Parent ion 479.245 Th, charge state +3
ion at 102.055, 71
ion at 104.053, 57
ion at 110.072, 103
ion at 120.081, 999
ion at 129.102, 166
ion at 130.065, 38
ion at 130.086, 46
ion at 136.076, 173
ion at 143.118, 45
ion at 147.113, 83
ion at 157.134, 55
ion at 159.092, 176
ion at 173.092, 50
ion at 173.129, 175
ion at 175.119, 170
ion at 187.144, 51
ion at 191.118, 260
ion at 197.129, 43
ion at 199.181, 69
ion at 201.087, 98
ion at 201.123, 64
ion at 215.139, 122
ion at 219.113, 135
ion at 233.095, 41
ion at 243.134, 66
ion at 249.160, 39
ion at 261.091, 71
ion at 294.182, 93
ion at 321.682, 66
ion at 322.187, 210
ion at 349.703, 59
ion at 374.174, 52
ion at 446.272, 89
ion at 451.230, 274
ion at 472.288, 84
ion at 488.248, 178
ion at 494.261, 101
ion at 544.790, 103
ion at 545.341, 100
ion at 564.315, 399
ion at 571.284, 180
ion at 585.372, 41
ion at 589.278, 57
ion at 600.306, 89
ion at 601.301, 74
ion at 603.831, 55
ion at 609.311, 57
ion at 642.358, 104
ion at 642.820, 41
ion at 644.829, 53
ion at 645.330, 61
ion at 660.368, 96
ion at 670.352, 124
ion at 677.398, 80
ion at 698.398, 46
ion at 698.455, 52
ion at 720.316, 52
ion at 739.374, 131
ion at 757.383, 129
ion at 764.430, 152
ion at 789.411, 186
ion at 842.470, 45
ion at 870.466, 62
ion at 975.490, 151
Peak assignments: y1 = 175.119 | y4 = 545.341 | y5 = 660.368 | y6 = 789.411 | y7 = 975.490 | y7++ = 488.248 | y8++ = 544.790 | y9++ = 609.311 | y10++ = 644.829 | b2 = 219.113 | y5-H2O = 642.358 | y5-H2O++ = 321.682 | y9-H2O++ = 600.306 | a2 = 191.118 | E immonium = 102.055 | F immonium = 120.081 | W immonium = 159.092 | y10++ isotope = 645.330
Peptide matches:
- FAELWEDELKR 0.99
Elemental formula: C66H98N16O20
Explained intensity: 41%
Source protein: LD17001p (rdog, Q961D3)
Location: 62-72
Species: Drosophila melanogaster
Precursor neutral mass: 1434.713 Da
Order not fixed by the main ion series: E8-K10
Further peaks fit a co-eluting peptide: MELLPSIR (2+, m/z 479.77): b2 = 261.091 | b3 = 374.174 | y4 = 472.288 | y5 = 585.372 | y6 = 698.455

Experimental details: The sample was sourced from Drosophila melanogaster. Experimental condition: strain: S2R+; material: cells; genotype: control knockdown (lacZ dsRNA). Enzyme used for proteolysis: trypsin. Spectra were recorded on Q Exactive Plus using HCD fragmentation.